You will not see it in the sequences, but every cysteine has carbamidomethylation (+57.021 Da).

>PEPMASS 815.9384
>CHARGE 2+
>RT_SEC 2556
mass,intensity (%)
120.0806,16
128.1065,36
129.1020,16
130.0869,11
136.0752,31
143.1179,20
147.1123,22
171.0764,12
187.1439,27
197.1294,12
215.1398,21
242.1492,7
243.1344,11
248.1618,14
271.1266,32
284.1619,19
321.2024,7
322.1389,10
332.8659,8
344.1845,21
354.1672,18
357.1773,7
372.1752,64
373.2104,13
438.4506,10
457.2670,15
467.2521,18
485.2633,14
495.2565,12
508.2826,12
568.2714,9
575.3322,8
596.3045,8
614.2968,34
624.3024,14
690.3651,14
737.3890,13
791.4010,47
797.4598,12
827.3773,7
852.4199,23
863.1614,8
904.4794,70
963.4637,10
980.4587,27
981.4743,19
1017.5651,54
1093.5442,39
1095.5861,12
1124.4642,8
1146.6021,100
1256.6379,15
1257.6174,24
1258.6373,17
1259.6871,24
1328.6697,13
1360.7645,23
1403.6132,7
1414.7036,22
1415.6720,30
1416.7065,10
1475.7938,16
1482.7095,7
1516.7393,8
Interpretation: [Acetyl]-IDTIEIITDRQSGK
Confidence: high, 99%
Modified residues: acetylation on the N-terminus | Molecular formula: C69H119N19O26 | Backbone bonds with an ion: 10 of 13 | Protein match: Heterogeneous nuclear ribonucleoproteins A2/B1 (HNRNPA2B1, P22626) | Location: 138-151 | Protein's organism: Homo sapiens | Observed mass: 1629.862 Da | Order taken from the database: R10-G13
Fragment ions: {"a(1)": 128.11, "y(1)-H2O": 129.10, "y(1)-NH3": 130.09, "y(1)": 147.11, "TI-CO internal": 187.14, "TI-H2O internal": 197.13, "TI internal": 215.14, "a(2)": 243.13, "b(2)": 271.13, "a(3)": 344.18, "b(3)-H2O": 354.17, "b(3)": 372.18, "a(4)": 457.27, "b(4)-H2O": 467.25, "b(4)": 485.26, "y(5)": 575.33, "b(5)-H2O": 596.30, "b(5)": 614.30, "y(6)": 690.37, "y(7)": 791.40, "y(8)": 904.48, "y(9)": 1017.57, "y(10)": 1146.60, "y(11)": 1259.69, "y(12)": 1360.76, "y(13)": 1475.79}

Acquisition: Organism: Homo sapiens. enzyme=trypsin. Precursors were fragmented using HCD.